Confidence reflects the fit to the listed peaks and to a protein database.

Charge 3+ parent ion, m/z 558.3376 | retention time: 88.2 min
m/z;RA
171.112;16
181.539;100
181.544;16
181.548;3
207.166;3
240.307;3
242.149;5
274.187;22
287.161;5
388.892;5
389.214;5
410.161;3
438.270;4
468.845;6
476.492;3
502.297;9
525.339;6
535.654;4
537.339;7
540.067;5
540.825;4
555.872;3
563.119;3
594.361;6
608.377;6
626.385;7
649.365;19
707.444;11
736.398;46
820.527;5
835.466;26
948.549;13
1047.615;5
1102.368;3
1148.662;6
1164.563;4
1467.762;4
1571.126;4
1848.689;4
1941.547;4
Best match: AVAGLLTVLVSFLDVR, near certain
Formula: C78H133N19O21 | Calculated monoisotopic mass: 1671.9923 Da | From protein: 26S proteasome non-ATPase regulatory subunit 2 (PSMD2, Q13200) | Protein positions: 792-807 | Protein's organism: Homo sapiens | Measured neutral mass: 1671.991 Da | Peptide ends: one end was not made by the enzyme
Identified fragments:
171.112: b2
242.149: b3
274.187: y2
389.214: y3
502.297: y4
525.339: b6
608.377: b7-H2O
626.385: b7
649.365: y5
707.444: b8-H2O
736.398: y6
820.527: b9-H2O
835.466: y7
948.549: y8
1047.615: y9
1148.662: y10

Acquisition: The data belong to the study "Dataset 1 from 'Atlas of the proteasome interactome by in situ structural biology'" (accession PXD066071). Species sampled: Homo sapiens. Proteins were cut into peptides with trypsin. MS instrument: Orbitrap Eclipse.